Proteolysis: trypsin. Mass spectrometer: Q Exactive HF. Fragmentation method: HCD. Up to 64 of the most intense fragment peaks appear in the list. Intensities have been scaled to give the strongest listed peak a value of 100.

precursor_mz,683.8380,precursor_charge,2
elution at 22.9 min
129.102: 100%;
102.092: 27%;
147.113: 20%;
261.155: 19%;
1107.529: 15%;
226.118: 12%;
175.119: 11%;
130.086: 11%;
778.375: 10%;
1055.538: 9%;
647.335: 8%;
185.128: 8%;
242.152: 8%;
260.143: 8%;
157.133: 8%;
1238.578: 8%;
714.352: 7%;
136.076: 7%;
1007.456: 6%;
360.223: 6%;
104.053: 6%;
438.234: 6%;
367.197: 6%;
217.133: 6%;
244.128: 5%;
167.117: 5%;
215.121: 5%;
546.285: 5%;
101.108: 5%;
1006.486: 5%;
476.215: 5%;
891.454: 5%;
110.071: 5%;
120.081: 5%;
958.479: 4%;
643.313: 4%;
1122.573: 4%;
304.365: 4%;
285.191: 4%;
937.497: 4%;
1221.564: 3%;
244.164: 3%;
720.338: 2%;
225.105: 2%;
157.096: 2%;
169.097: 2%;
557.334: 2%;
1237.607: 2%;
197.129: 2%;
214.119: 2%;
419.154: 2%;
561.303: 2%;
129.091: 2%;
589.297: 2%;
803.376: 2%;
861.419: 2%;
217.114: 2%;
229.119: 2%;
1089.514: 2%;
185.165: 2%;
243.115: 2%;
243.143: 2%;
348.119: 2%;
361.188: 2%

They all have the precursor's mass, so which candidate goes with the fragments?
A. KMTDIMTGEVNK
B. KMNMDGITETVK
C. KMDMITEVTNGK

Select A (KMTDIMTGEVNK). The number of matched b and y ions is 16 for A, 4 for B and 6 for C.

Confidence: confident, 99%
Peak identities: 101.11 = a(1), 104.05 = imm. M, 129.10 = y(1)-H2O, 130.09 = y(1)-NH3, 147.11 = y(1), 243.12 = b(2)-NH3, 243.14 = y(2)-H2O, 244.13 = y(2)-NH3, 260.14 = b(2), 261.16 = y(2), 348.12 = internal MTD, 360.22 = y(3), 361.19 = b(3), 476.22 = b(4), 546.29 = y(5), 561.30 = a(5), 589.30 = b(5), 647.34 = y(6), 720.34 = b(6), 778.38 = y(7), 803.38 = b(7)-H2O, 891.45 = y(8), 1006.49 = y(9), 1007.46 = b(9), 1107.53 = y(10), 1238.58 = y(11)